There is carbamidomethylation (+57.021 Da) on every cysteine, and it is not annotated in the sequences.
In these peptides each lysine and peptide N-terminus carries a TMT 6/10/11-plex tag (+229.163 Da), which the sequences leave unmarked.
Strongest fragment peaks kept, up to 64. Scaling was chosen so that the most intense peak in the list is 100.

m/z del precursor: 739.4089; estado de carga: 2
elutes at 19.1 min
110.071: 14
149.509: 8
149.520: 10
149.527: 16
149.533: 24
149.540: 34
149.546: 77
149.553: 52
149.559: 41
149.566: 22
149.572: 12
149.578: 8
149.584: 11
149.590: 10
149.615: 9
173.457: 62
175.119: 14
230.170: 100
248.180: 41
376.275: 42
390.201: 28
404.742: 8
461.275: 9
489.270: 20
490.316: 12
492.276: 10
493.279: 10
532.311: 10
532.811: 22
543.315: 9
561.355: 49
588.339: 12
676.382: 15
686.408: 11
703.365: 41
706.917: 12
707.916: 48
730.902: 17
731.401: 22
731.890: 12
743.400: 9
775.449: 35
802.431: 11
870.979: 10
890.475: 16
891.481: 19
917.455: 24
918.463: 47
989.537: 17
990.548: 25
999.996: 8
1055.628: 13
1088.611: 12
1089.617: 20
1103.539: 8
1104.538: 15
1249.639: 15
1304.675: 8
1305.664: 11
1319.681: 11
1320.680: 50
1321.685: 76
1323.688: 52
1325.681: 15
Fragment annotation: 230.170 tag ion | 376.275 y1 | 390.201 b1 | 461.275 a2 | 489.270 b2 | 490.316 y2 | 561.355 y3 | 588.339 b3 | 676.382 y4 | 703.365 b4 | 730.902 precursor-NH3^2+ | 731.401 precursor-NH3^2+ isotope | 775.449 y5 | 802.431 b5 | 890.475 y6 | 917.455 b6 | 989.537 y7 | 1088.611 y8
Sequences that fit:
#1 CVVDVDANK: 99%
Modified residues: only the fixed ones | Error: +1.4 ppm | Share of listed intensity explained: 32% | Precursor neutral mass: 1476.803 Da

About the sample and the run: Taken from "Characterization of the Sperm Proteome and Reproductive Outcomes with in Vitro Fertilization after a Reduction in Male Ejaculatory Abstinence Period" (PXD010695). The sample derives from Homo sapiens. Sample details: material: sperm from semen; clinical group: normal. enzyme=trypsin. Instrument: Orbitrap Fusion (fragmentation by HCD).